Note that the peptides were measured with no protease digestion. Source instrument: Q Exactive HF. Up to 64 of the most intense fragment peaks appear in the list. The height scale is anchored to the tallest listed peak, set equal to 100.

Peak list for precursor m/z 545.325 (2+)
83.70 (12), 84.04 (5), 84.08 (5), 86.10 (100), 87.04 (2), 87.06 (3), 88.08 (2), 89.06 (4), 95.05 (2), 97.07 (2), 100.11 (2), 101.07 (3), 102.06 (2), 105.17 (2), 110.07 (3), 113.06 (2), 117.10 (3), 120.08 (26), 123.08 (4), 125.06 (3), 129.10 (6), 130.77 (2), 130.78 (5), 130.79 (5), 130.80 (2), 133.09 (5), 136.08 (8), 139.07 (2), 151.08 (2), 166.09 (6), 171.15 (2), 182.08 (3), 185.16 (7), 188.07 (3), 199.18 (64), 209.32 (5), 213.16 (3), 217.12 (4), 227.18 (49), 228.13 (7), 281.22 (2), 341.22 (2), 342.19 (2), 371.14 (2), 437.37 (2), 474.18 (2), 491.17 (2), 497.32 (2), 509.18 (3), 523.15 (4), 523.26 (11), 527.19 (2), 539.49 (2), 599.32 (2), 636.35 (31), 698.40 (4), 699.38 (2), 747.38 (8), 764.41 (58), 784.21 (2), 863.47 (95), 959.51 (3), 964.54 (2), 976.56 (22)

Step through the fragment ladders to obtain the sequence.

Precursor (2+) at m/z 545.325: neutral mass 1088.635 Da.

y series read C-terminus first; origin at water plus a proton (19.018):
y1 166.09: +147.07 = F
y ion 523.26: +357.17 = an unread stretch
y ion 636.35: +113.09 = L/I
y ion 764.41: +128.06 = Q
y ion 863.47: +99.06 = V
y ion 976.56: +113.09 = L/I
MH+ exceeds the last y ion by 113.08, corresponding to L/I

What the steps support is LLVQL<357.17>F; they leave the rest open. Read L as L or I.

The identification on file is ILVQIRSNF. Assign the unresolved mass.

357.17 = RSN (calculated 357.176)
Total: 1088.634 Da calculated, 1088.635 Da from the precursor.

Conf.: 0.99
Peak annotations: 84.04 immonium Q-NH3, 86.10 immonium L/I, 87.06 immonium N, 101.07 immonium Q, 120.08 immonium F, 166.09 y1, 185.16 int. LV-CO, 199.18 a2, 213.16 int. LV, 227.18 b2, 228.13 int. VQ, 341.22 int. LVQ, 497.32 int. VQIR, 523.26 y4, 636.35 y5, 747.38 y6-NH3, 764.41 y6, 863.47 y7, 976.56 y8